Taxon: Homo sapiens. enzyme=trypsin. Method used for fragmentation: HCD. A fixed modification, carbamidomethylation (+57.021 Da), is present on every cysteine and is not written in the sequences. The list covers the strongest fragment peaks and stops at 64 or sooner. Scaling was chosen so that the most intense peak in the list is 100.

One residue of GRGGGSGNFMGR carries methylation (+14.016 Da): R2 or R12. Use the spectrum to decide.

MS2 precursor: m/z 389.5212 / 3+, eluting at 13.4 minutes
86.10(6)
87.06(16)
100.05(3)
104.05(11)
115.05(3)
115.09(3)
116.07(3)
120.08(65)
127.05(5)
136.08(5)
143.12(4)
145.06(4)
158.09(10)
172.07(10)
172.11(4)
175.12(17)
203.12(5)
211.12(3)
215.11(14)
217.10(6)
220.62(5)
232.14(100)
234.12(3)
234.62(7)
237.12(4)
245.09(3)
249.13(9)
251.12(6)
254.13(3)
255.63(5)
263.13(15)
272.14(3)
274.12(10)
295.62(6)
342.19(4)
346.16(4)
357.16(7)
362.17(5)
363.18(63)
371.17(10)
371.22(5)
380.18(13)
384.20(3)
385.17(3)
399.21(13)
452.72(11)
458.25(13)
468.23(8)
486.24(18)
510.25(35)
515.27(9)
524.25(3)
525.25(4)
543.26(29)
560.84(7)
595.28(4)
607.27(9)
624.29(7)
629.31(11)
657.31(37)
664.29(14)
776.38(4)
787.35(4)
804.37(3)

R2 is the site: GR(+14.02)GGGSGNFMGR. The site that agrees with y2 at 232.14, y3 at 363.18 and b8 at 657.31 is R2 and not R12.

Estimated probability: 99%
Peak identities: N immonium at 87.06, M immonium at 104.05, internal GG at 115.05, F immonium at 120.08, internal GS-H2O at 127.05, internal GS at 145.06, y1-NH3 at 158.09, internal GN at 172.07, y1 at 175.12, b2-NH3 at 211.12, y2-NH3 at 215.11, y2 at 232.14, b6-H2O++ at 234.62, y4++ at 255.63, b7-H2O++ at 263.13, b7++ at 272.14, b4 at 342.19, y3-NH3 at 346.16, y3 at 363.18, a5 at 371.22, b5 at 399.21, a6 at 458.25, b6-H2O at 468.23, b6 at 486.24, y4 at 510.25, a7 at 515.27, b7-H2O at 525.25, b7 at 543.26, y5-NH3 at 607.27, y5 at 624.29, a8 at 629.31, b8 at 657.31, y6-NH3 at 664.29, a9 at 776.38, b9-NH3 at 787.35, b9 at 804.37